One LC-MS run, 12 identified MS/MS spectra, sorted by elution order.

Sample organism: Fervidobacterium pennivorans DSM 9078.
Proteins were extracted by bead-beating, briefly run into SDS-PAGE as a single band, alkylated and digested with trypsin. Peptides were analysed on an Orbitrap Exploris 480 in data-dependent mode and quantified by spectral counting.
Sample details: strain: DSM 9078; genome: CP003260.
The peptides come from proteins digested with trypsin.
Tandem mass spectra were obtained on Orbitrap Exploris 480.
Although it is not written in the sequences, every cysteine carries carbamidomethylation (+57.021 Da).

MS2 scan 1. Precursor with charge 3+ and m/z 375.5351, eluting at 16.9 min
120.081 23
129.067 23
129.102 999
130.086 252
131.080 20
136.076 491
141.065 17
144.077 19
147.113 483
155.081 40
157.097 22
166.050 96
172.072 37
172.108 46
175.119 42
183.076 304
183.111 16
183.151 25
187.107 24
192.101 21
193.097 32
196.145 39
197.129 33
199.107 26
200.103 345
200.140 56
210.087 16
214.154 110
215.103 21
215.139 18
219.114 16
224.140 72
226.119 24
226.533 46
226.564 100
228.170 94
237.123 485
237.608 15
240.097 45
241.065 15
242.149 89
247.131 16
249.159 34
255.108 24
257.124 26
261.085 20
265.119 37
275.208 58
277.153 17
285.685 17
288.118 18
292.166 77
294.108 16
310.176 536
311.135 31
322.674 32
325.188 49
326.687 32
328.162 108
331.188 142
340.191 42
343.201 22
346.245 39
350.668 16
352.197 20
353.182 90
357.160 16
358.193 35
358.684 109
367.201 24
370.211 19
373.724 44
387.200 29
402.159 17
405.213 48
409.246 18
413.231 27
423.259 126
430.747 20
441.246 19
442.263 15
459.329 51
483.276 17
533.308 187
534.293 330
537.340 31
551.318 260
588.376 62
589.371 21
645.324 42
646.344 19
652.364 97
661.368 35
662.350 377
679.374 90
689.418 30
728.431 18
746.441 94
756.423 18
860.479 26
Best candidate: TYNGTELAKK
Confidence in the match: 99%
Fragment ions: 147.113 = y(1) +K, 275.208 = y(2) +K, 346.245 = y(3) +A, 459.329 = y(4) +L, 588.376 = y(5) +E, 689.418 = y(6) +T, 746.441 = y(7) +G, 373.724 = y(7)²⁺, 860.479 = y(8) +N, 430.747 = y(8)²⁺, 265.119 = b(2) +TY, 129.102 = y(1)-H2O, 130.086 = y(1)-NH3, 285.685 = y(5)-H2O²⁺, 728.431 = y(7)-H2O, 237.123 = a(2), 288.118 = internal GTE, 442.263 = internal ELAK, 136.076 = Imm-Y

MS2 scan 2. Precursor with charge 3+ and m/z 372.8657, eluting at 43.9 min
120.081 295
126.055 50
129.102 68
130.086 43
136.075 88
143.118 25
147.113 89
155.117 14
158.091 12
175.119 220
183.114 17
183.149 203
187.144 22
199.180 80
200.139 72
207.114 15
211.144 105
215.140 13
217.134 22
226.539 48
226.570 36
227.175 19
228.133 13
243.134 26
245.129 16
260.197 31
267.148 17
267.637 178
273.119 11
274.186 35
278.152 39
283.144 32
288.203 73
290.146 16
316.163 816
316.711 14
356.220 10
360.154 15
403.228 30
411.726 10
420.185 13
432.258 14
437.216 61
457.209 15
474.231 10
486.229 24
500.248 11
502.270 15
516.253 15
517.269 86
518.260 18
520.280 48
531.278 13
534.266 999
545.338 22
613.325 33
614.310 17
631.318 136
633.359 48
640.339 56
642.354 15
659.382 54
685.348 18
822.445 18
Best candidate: FFYNLERK
Confidence in the match: 90%
Fragment ions: 147.113 = y(1) +K, 432.258 = y(3) +ER, 545.338 = y(4) +L, 659.382 = y(5) +N, 822.445 = y(6) +Y, 411.726 = y(6)²⁺, 129.102 = y(1)-H2O, 130.086 = y(1)-NH3, 642.354 = y(5)-NH3, 267.148 = a(2), 120.081 = Imm-F, 136.075 = Imm-Y

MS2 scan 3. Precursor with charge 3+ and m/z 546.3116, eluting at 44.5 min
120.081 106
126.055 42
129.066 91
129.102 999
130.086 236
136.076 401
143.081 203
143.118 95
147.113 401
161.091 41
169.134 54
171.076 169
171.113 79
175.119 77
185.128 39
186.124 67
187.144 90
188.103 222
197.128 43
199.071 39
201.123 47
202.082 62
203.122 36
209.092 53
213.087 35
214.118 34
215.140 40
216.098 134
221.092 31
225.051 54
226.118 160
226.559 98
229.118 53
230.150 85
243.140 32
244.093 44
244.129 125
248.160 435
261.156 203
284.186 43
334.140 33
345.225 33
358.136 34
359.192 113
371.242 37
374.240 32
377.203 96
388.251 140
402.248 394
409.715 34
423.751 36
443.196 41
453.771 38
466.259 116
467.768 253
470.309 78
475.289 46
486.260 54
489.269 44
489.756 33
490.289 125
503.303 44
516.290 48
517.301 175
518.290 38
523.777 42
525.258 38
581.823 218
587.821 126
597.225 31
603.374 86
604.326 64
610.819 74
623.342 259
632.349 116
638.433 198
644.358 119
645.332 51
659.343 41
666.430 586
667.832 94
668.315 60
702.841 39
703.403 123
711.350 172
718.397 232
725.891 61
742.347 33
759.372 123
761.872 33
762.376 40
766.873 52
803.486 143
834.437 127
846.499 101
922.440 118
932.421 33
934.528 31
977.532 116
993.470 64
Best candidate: TIRVPVHMVETINK
Confidence in the match: 99%
Fragment ions: 147.113 = y(1) +K, 261.156 = y(2) +N, 374.240 = y(3) +I, 475.289 = y(4) +T, 604.326 = y(5) +E, 703.403 = y(6) +V, 834.437 = y(7) +M, 215.140 = b(2) +TI, 371.242 = b(3) +R, 186.124 = b(3)²⁺, 470.309 = b(4) +V, 284.186 = b(5)²⁺ +P, 666.430 = b(6) +V, 803.486 = b(7) +H, 402.248 = b(7)²⁺, 934.528 = b(8) +M, 467.768 = b(8)²⁺, 517.301 = b(9)²⁺ +V, 581.823 = b(10)²⁺ +E, 632.349 = b(11)²⁺ +T, 129.102 = y(1)-H2O, 130.086 = y(1)-NH3, 244.129 = y(2)-NH3, 197.128 = b(2)-H2O, 623.342 = b(11)-H2O²⁺, 187.144 = a(2), 638.433 = a(6)

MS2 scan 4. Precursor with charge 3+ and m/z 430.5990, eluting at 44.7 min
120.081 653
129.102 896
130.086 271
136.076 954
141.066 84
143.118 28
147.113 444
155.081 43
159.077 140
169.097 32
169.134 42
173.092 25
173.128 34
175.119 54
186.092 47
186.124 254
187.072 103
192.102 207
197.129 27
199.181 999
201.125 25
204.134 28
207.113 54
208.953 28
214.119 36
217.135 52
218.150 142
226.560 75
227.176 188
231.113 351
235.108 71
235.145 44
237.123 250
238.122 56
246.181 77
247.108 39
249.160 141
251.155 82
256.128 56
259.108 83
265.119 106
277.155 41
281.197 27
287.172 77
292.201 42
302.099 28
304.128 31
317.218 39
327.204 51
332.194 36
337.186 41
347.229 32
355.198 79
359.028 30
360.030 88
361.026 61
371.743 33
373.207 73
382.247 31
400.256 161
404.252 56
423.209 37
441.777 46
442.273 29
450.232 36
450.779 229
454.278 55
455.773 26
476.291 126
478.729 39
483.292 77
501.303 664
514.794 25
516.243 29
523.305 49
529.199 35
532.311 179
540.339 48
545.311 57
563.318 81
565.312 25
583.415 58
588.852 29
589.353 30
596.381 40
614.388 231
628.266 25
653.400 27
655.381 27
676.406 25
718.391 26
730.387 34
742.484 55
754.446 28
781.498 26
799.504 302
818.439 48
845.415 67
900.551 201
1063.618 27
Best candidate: LIYTGKLPGTVK
Confidence in the match: 99%
Fragment ions: 147.113 = y(1) +K, 246.181 = y(2) +V, 347.229 = y(3) +T, 404.252 = y(4) +G, 501.303 = y(5) +P, 251.155 = y(5)²⁺, 614.388 = y(6) +L, 742.484 = y(7) +K, 371.743 = y(7)²⁺, 799.504 = y(8) +G, 400.256 = y(8)²⁺, 900.551 = y(9) +T, 450.779 = y(9)²⁺, 1063.618 = y(10) +Y, 532.311 = y(10)²⁺, 588.852 = y(11)²⁺ +I, 227.176 = b(2) +LI, 676.406 = b(6), 129.102 = y(1)-H2O, 130.086 = y(1)-NH3, 483.292 = y(5)-H2O, 596.381 = y(6)-H2O, 781.498 = y(8)-H2O, 441.777 = y(9)-H2O²⁺, 523.305 = y(10)-H2O²⁺, 199.181 = a(2), 141.066 = internal TG-H2O, 155.081 = internal PG, 159.077 = internal TG, 173.128 = internal TV-CO, 186.124 = internal GK, 201.125 = internal TV, 237.123 = internal YT-CO, 247.108 = internal YT-H2O, 249.160 = internal IY-CO, 256.128 = internal PGT, 265.119 = internal YT, 277.155 = internal IY, 287.172 = internal TGK, 355.198 = internal PGTV, 450.232 = internal YTGK, 136.076 = Imm-Y, 589.353 = y(11)²⁺ 13C

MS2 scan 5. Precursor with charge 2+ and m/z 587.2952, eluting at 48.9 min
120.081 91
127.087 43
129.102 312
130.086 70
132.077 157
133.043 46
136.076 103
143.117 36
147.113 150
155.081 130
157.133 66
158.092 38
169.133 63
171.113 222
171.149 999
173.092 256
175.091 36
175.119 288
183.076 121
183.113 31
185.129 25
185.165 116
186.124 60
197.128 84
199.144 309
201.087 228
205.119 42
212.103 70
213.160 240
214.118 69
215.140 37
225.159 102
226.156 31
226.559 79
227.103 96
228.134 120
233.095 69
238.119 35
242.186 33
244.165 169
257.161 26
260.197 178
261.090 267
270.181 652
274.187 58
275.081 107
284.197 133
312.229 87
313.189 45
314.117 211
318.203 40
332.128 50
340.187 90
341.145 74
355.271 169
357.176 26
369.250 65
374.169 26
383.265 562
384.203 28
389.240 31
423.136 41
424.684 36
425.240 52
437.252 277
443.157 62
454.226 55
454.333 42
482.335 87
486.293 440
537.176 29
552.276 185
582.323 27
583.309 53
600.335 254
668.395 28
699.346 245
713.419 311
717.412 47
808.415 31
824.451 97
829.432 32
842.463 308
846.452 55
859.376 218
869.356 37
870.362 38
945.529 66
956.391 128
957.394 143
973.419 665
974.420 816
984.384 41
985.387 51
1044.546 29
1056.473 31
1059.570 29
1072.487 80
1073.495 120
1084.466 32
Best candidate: EAMEINPELK
Confidence in the match: 99%
Fragment ions: 147.113 = y(1) +K, 260.197 = y(2) +L, 389.240 = y(3) +E, 486.293 = y(4) +P, 600.335 = y(5) +N, 713.419 = y(6) +I, 842.463 = y(7) +E, 1044.546 = y(9) +AM, 201.087 = b(2) +EA, 332.128 = b(3) +M, 129.102 = y(1)-H2O, 130.086 = y(1)-NH3, 242.186 = y(2)-H2O, 582.323 = y(5)-H2O, 583.309 = y(5)-NH3, 824.451 = y(7)-H2O, 183.076 = b(2)-H2O, 314.117 = b(3)-H2O, 443.157 = b(4)-H2O, 173.092 = a(2), 340.187 = internal PEL, 341.145 = internal NPE, 357.176 = internal EIN, 454.226 = internal EINP
Looks chimeric with: VVNCFDYVR/2 at m/z 586.28, with 175.119 = y(1), 199.144 = b(2), 274.187 = y(2), 313.189 = b(3), 437.252 = y(3), 552.276 = y(4), 699.346 = y(5), 859.376 = y(6), 973.419 = y(7), 1072.487 = y(8)

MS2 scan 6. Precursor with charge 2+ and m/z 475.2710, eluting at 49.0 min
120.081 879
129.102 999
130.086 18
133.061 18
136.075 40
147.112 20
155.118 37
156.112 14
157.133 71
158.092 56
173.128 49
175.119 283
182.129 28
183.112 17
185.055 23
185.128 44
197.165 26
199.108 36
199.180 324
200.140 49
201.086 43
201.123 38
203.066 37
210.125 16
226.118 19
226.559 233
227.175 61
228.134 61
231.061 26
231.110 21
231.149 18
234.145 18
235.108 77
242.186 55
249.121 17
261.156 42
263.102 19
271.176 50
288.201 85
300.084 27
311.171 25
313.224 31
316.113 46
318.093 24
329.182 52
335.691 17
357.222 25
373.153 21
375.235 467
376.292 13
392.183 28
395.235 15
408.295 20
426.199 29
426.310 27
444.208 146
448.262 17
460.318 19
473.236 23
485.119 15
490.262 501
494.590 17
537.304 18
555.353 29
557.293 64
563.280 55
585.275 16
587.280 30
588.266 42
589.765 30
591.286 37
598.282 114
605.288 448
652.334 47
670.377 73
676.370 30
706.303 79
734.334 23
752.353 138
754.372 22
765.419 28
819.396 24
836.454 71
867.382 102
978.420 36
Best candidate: IAIDYINK
Confidence in the match: 90%
Fragment ions: 147.112 = y(1) +K, 261.156 = y(2) +N, 537.304 = y(4) +YI, 652.334 = y(5) +D, 765.419 = y(6) +I, 836.454 = y(7) +A, 185.128 = b(2) +IA, 129.102 = y(1)-H2O, 130.086 = y(1)-NH3, 395.235 = b(4)-H2O, 157.133 = a(2), 136.075 = Imm-Y

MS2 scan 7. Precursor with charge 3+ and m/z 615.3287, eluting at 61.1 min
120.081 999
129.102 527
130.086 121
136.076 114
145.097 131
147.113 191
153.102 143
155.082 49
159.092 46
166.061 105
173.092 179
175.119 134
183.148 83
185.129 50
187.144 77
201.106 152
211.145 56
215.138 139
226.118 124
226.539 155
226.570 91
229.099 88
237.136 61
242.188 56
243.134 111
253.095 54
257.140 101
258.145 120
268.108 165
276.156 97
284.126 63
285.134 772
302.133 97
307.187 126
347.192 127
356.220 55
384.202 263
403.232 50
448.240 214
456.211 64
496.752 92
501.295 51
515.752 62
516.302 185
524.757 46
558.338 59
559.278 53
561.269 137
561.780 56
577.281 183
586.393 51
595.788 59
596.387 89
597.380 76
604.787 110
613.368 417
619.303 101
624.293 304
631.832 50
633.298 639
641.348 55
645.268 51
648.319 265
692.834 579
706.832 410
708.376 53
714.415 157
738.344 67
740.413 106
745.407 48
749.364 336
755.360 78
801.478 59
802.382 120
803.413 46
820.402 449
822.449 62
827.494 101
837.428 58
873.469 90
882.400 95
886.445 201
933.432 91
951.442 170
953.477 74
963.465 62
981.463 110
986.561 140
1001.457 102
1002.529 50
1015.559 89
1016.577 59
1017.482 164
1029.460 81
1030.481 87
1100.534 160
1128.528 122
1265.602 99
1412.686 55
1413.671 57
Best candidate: RIVM[Oxidation]PSEGMLTPIVER
Confidence in the match: 90%
Fragment ions: 175.119 = y(1) +R, 403.232 = y(3) +VE, 613.368 = y(5) +PI, 307.187 = y(5)²⁺, 714.415 = y(6) +T, 827.494 = y(7) +L, 1015.559 = y(9) +GM, 516.302 = b(4), 886.445 = b(8), 1017.482 = b(9) +M, 822.449 = b(8)-CH4SO

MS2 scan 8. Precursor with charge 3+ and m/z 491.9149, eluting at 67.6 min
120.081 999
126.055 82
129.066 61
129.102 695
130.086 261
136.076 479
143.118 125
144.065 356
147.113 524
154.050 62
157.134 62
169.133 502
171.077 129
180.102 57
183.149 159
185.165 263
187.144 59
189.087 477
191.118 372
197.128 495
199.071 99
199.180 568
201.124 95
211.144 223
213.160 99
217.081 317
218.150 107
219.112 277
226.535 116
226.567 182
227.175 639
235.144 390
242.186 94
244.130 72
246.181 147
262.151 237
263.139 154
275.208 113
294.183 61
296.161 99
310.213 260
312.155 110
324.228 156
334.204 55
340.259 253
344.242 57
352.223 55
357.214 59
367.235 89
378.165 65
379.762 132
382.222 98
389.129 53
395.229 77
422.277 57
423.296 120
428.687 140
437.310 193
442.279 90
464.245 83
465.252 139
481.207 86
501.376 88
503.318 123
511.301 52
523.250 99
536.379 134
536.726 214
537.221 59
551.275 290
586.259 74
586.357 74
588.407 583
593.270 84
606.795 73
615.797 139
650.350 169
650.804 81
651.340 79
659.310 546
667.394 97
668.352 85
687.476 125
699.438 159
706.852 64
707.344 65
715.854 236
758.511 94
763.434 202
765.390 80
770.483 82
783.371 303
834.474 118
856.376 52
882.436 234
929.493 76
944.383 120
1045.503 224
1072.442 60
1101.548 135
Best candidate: DTIVYVDMDKFK
Confidence in the match: 99%
Fragment ions: 147.113 = y(1) +K, 294.183 = y(2) +F, 422.277 = y(3) +K, 668.352 = y(5) +MD, 783.371 = y(6) +D, 882.436 = y(7) +V, 1045.503 = y(8) +Y, 523.250 = y(8)²⁺, 217.081 = b(2) +DT, 129.102 = y(1)-H2O, 130.086 = y(1)-NH3, 199.071 = b(2)-H2O, 312.155 = b(3)-H2O, 189.087 = a(2), 378.165 = internal YVD, 120.081 = Imm-F, 136.076 = Imm-Y
Looks chimeric with: FALM[Oxidation]TAIAK/2 at m/z 491.28, with 218.150 = y(2), 219.112 = b(2), 503.318 = y(5), 650.350 = y(6), 763.434 = y(7), 834.474 = y(8)

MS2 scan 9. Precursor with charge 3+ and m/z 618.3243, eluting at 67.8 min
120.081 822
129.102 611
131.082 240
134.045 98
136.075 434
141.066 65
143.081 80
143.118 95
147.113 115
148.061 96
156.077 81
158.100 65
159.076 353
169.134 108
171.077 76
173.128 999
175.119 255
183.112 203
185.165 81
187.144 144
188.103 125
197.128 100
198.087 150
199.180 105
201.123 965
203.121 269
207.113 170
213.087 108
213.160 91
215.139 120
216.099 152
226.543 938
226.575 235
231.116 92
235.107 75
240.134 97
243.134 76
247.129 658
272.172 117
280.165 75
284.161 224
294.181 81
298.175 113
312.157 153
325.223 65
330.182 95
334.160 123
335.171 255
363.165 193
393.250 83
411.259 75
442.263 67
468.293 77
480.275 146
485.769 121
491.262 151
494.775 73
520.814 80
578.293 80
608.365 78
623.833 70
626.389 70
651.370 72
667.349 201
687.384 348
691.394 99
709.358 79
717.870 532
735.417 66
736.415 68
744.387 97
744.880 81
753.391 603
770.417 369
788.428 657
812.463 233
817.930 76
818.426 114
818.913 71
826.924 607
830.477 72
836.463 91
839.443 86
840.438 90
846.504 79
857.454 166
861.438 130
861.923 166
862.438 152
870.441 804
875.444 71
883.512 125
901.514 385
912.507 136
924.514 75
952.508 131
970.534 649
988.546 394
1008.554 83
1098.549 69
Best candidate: ISFATSVEKIEEGMRR
Confidence in the match: 90%
Fragment ions: 175.119 = y(1) +R, 623.833 = y(10)²⁺, 667.349 = y(11)²⁺ +S, 717.870 = y(12)²⁺ +T, 753.391 = y(13)²⁺ +A, 826.924 = y(14)²⁺ +F, 870.441 = y(15)²⁺ +S, 201.123 = b(2) +IS, 709.358 = y(12)-NH3²⁺, 744.387 = y(13)-H2O²⁺, 744.880 = y(13)-NH3²⁺, 861.438 = y(15)-H2O²⁺, 861.923 = y(15)-NH3²⁺, 183.112 = b(2)-H2O, 330.182 = b(3)-H2O, 173.128 = a(2), 120.081 = Imm-F

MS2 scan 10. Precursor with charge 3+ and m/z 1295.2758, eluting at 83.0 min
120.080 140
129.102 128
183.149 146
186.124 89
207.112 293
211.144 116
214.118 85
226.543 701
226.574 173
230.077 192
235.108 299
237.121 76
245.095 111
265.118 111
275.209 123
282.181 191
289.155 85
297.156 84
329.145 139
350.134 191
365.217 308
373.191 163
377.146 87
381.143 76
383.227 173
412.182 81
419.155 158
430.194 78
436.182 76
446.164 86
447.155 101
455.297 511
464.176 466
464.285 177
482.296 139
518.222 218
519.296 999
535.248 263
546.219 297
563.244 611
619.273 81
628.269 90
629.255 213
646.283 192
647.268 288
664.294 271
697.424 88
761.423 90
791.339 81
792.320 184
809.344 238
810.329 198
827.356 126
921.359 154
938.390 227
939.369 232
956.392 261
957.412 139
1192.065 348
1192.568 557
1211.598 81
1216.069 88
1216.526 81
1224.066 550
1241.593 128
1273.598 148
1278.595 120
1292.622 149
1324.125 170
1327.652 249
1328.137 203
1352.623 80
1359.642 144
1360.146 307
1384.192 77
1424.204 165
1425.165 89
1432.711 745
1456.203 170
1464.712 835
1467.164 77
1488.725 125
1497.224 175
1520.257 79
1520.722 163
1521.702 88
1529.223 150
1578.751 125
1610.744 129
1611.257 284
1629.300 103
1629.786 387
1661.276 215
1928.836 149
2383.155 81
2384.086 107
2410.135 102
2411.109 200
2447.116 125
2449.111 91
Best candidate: SFDNVTYEPIATVPNTYYYYRDYSAELEPM[Oxidation]KK
Confidence in the match: 90%
Fragment ions: 275.209 = y(2) +KK, 519.296 = y(4) +PM[Oxidation], 761.423 = y(6) +LE, 1211.598 = y(10), 2447.116 = y(19), 1224.066 = y(19)²⁺, 1273.598 = y(20)²⁺ +V, 1324.125 = y(21)²⁺ +T, 1359.642 = y(22)²⁺ +A, 1464.712 = y(24)²⁺ +PI, 1529.223 = y(25)²⁺ +E, 1610.744 = y(26)²⁺ +Y, 1661.276 = y(27)²⁺ +T, 235.108 = b(2) +SF, 350.134 = b(3) +D, 464.176 = b(4) +N, 563.244 = b(5) +V, 664.294 = b(6) +T, 827.356 = b(7) +Y, 956.392 = b(8) +E, 129.102 = y(1)-H2O, 455.297 = y(4)-CH4SO, 697.424 = y(6)-CH4SO, 1192.065 = y(19)-CH4SO²⁺, 1241.593 = y(20)-CH4SO²⁺, 1432.711 = y(24)-CH4SO²⁺, 1456.203 = y(24)-NH3²⁺, 1497.224 = y(25)-CH4SO²⁺, 1520.722 = y(25)-NH3²⁺, 446.164 = b(4)-H2O, 447.155 = b(4)-NH3, 546.219 = b(5)-NH3, 646.283 = b(6)-H2O, 647.268 = b(6)-NH3, 809.344 = b(7)-H2O, 810.329 = b(7)-NH3, 938.390 = b(8)-H2O, 939.369 = b(8)-NH3, 2384.086 = b(20)-H2O, 207.112 = a(2), 436.182 = a(4), 535.248 = a(5), 183.149 = internal PI-CO, 186.124 = internal NV-CO, 211.144 = internal PI, 214.118 = internal NV, 230.077 = internal DN, 237.121 = internal TY-CO, 245.095 = internal PM[Oxidation], 265.118 = internal TY, 282.181 = internal PIA, 329.145 = internal DNV, 373.191 = internal PM[Oxidation]K, 377.146 = internal FDN, 383.227 = internal PIAT, 430.194 = internal DNVT, 482.296 = internal PIATV, 120.080 = Imm-F, 1192.568 = y(19)-CH4SO²⁺ 13C, 1360.146 = y(22)²⁺ 13C, 1611.257 = y(26)²⁺ 13C

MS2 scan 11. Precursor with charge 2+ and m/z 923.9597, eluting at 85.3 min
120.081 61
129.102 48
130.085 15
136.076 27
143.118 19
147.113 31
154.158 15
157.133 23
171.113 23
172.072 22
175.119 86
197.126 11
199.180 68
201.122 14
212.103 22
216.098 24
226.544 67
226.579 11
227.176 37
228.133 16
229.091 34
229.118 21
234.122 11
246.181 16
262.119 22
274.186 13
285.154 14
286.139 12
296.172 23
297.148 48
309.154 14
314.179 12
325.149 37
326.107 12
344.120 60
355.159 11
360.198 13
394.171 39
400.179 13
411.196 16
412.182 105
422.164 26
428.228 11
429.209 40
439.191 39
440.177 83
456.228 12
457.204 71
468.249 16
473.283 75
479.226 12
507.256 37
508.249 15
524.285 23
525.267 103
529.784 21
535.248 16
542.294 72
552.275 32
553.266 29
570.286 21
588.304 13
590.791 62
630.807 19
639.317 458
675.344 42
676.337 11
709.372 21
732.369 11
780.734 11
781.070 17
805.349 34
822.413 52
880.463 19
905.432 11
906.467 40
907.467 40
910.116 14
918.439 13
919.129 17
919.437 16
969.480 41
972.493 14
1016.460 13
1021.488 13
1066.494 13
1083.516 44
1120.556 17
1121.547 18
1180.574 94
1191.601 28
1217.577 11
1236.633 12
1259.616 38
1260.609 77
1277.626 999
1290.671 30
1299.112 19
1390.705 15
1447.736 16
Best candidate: LDGNGIPPNFFSDINAR
Confidence in the match: 99%
Fragment ions: 175.119 = y(1) +R, 360.198 = y(3) +NA, 473.283 = y(4) +I, 588.304 = y(5) +D, 675.344 = y(6) +S, 822.413 = y(7) +F, 969.480 = y(8) +F, 1083.516 = y(9) +N, 1180.574 = y(10) +P, 590.791 = y(10)²⁺, 1277.626 = y(11) +P, 639.317 = y(11)²⁺, 1390.705 = y(12) +I, 1447.736 = y(13) +G, 229.118 = b(2) +LD, 286.139 = b(3) +G, 400.179 = b(4) +N, 457.204 = b(5) +G, 570.286 = b(6) +I, 1259.616 = b(12), 1066.494 = y(9)-NH3, 1260.609 = y(11)-NH3, 630.807 = y(11)-NH3²⁺, 439.191 = b(5)-H2O, 440.177 = b(5)-NH3, 552.275 = b(6)-H2O, 553.266 = b(6)-NH3, 201.122 = a(2), 429.209 = a(5), 542.294 = a(6), 143.118 = internal GI-CO, 171.113 = internal GI, 172.072 = internal GN, 212.103 = internal PN, 228.133 = internal IN, 229.091 = internal GNG, 234.122 = internal NF-CO, 262.119 = internal NF, 285.154 = internal NGI, 309.154 = internal PPN, 344.120 = internal DGNG, 120.081 = Imm-F

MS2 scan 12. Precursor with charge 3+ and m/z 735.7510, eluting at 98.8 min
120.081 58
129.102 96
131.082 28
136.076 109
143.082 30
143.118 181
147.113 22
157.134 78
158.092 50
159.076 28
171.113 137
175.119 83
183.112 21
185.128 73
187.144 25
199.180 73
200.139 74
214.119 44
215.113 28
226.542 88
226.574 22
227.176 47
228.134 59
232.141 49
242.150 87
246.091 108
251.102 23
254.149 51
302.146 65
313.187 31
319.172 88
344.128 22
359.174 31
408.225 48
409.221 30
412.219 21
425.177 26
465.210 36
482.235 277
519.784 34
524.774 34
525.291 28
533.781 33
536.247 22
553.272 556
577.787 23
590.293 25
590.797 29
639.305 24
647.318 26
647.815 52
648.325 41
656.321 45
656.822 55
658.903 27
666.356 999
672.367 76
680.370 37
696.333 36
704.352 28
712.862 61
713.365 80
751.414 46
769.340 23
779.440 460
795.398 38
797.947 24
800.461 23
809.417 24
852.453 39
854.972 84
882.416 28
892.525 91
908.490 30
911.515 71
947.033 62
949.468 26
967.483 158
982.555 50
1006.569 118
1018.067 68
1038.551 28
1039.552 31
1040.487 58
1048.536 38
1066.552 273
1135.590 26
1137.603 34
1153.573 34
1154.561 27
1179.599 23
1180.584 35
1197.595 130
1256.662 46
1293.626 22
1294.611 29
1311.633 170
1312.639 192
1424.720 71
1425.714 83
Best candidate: AVAAAINYDALIRDVLKGFGK
Confidence in the match: 90%
Fragment ions: 147.113 = y(1) +K, 408.225 = y(4) +GFG, 658.903 = y(12)²⁺, 797.947 = y(14)²⁺ +YD, 854.972 = y(15)²⁺ +N, 911.515 = y(16)²⁺ +I, 947.033 = y(17)²⁺ +A, 982.555 = y(18)²⁺ +A, 1018.067 = y(19)²⁺ +A, 171.113 = b(2) +AV, 242.150 = b(3) +A, 313.187 = b(4) +A, 129.102 = y(1)-H2O, 143.118 = a(2), 120.081 = Imm-F, 136.076 = Imm-Y
Looks chimeric with: GTIGTIHATDVMNLILAYSGR/3 at m/z 735.06, with 159.076 = b(2), 175.119 = y(1), 232.141 = y(2), 319.172 = y(3), 482.235 = y(4), 553.272 = y(5), 666.356 = y(6), 680.370 = b(7), 751.414 = b(8), 779.440 = y(7), 852.453 = b(9), 892.525 = y(8), 967.483 = b(10), 1006.569 = y(9), 1066.552 = b(11), 1137.603 = y(10), 1197.595 = b(12), 1311.633 = b(13), 1424.720 = b(14)